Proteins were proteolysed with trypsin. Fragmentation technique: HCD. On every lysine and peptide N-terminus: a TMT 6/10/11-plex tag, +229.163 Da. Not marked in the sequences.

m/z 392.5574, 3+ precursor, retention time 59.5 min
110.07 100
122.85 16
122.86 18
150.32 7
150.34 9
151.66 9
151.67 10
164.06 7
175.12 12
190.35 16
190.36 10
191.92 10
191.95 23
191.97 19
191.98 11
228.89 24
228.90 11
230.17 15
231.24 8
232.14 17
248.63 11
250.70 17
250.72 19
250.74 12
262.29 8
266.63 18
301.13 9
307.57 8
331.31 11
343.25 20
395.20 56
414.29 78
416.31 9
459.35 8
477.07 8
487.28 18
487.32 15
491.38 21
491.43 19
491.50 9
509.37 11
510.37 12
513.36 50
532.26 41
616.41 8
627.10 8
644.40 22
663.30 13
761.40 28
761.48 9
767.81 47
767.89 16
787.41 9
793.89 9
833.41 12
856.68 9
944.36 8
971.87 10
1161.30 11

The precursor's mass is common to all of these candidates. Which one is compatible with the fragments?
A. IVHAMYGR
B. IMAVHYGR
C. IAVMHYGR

C - IAVMHYGR.

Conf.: almost certain
Assignments:
110.07	Imm-H
175.12	y1
230.17	tag ion
232.14	y2
266.63	y4^2+
301.13	HY internal
343.25	b1
395.20	y3
414.29	b2
513.36	b3
532.26	y4
616.41	a4
644.40	b4
663.30	y5
833.41	y7